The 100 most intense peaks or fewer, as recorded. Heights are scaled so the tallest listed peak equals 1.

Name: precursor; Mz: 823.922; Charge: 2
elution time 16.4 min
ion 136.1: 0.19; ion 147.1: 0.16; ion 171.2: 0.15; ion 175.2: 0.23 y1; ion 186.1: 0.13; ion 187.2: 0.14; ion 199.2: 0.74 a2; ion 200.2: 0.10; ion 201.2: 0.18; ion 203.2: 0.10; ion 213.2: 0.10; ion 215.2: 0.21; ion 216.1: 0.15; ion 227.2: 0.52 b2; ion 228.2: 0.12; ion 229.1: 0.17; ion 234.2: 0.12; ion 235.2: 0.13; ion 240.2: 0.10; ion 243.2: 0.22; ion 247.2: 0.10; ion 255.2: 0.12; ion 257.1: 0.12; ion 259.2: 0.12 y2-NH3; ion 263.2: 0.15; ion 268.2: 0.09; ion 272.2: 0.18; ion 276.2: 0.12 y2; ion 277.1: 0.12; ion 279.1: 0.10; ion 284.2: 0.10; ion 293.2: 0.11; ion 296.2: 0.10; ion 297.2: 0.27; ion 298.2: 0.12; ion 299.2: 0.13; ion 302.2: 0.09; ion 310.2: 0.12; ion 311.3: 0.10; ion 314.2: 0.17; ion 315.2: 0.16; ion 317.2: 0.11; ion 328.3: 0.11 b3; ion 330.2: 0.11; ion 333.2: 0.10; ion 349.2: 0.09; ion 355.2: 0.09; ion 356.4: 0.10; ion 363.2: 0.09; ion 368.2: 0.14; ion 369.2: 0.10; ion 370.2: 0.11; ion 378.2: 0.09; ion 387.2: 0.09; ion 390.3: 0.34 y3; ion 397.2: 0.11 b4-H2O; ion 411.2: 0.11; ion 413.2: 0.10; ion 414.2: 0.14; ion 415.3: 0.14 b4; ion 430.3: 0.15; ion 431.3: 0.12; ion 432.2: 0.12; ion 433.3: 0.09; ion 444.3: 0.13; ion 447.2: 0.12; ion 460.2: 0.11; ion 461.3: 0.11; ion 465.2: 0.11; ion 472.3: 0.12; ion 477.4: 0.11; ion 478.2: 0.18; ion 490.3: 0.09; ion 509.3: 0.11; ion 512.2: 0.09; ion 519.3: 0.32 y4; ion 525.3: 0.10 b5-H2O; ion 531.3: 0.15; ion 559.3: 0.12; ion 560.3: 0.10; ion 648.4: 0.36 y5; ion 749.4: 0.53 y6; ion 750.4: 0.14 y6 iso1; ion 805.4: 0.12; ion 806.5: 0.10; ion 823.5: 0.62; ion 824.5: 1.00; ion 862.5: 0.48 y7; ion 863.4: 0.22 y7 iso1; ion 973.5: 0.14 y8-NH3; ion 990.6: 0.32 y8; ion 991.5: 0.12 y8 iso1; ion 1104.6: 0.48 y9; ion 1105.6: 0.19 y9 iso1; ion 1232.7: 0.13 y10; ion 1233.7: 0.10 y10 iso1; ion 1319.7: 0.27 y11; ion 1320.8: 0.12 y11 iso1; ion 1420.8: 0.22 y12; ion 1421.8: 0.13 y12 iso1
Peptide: LLTSQNQLTEENTR
Confidence: 99%
Mods: none
Molecular formula: C67H115N21O27
Theoretical neutral mass: 1645.8271 Da
Protein match: Farnesyl pyrophosphate synthase (LOC102654683, A0A7M7H186)
Residues: 129-142
Neutral mass: 1645.829 Da
Residues whose order the peaks leave open: none

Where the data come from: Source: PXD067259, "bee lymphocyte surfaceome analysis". The sample comes from Apis mellifera. Hemolymph hemocytes pelleted, washed with EDTA-DPBS or EDTA-ABC, cell-surface shaving with trypsin 1 h at 37°C, supernatant further digested 16 h, Omix tip cleanup; nano LC (uPAC column) on Orbitrap Exploris 240, 60 min DDA shotgun. Protein cleavage by trypsin. For these measurements the instrument was Orbitrap Exploris 240 and fragmentation was done by HCD. MS2 resolution: low (0.5 m/z tolerance).